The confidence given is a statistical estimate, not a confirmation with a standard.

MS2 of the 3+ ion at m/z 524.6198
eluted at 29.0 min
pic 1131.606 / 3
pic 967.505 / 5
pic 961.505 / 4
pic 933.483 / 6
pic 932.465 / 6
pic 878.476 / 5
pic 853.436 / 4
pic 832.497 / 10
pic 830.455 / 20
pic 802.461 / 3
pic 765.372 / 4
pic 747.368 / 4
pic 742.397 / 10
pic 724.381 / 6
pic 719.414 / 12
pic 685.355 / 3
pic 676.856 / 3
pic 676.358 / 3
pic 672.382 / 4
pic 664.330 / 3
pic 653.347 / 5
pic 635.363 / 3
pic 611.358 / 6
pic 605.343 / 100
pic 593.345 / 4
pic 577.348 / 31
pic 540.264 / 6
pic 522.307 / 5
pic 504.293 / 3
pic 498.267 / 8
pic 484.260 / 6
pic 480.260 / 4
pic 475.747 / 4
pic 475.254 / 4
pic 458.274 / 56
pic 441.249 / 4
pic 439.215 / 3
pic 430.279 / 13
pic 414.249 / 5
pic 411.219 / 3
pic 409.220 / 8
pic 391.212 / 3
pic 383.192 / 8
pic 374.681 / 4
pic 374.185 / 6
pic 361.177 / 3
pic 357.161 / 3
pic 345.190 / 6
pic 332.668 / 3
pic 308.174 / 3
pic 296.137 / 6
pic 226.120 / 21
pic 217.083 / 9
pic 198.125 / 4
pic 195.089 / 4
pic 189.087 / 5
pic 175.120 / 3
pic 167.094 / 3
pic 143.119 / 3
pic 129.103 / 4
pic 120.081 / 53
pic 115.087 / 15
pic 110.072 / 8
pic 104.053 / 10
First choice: RSTIFPQMIGHTLA
Reliability: tentative
Alternatives: RSTIFPQMIGHTIA, tentative
These differ only by I and L, which have the same mass.
Measured neutral mass: 1570.838 Da
Matched peaks for the first candidate:
104.053 imm(M)
110.072 imm(H)
120.081 imm(F)
167.094 int(GH-CO)
189.087 int(ST)
195.089 int(GH)
198.125 int(PQ-CO)
226.120 int(PQ)
296.137 int(GHT)
308.174 int(IGH)
345.190 b3
357.161 int(PQM)
409.220 int(IGHT)
430.279 a4
439.215 int(MIGH)
441.249 y4
458.274 b4
475.254 y9-H2O²⁺
475.747 y9-NH3²⁺
480.260 y5-H2O
484.260 y9²⁺
498.267 y5
577.348 a5
593.345 y6-H2O
605.343 b5
611.358 y6
664.330 int(PQMIGH)
676.358 b12-H2O²⁺
676.856 b12-NH3²⁺
685.355 b12²⁺
724.381 y7-H2O
742.397 y7
802.461 a7
830.455 b7
853.436 y8-NH3
961.505 b8
967.505 y9
1131.606 b10

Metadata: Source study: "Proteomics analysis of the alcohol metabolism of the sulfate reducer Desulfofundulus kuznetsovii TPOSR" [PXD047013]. Species: Desulfofundulus sp. TPOSR. Cell pellets sonicated in Tris-HCl, reduced (DTT), denatured (urea), alkylated (acrylamide), protein aggregation capture on magnetic beads, trypsin digestion, C8 cleanup; nanoLC C18 50 min gradient, Orbitrap Exploris 480 MS/MS, label-free quantification. Conditions of this sample: strain: TPOSR (DSM 110707); genome: GCF_011393055.1; material: cells; treatment: lactate (20 mM) as electron donor; time: mid-exponential phase. Proteolytic enzyme: trypsin. Fragmentation: HCD; instrument: Orbitrap Exploris 480.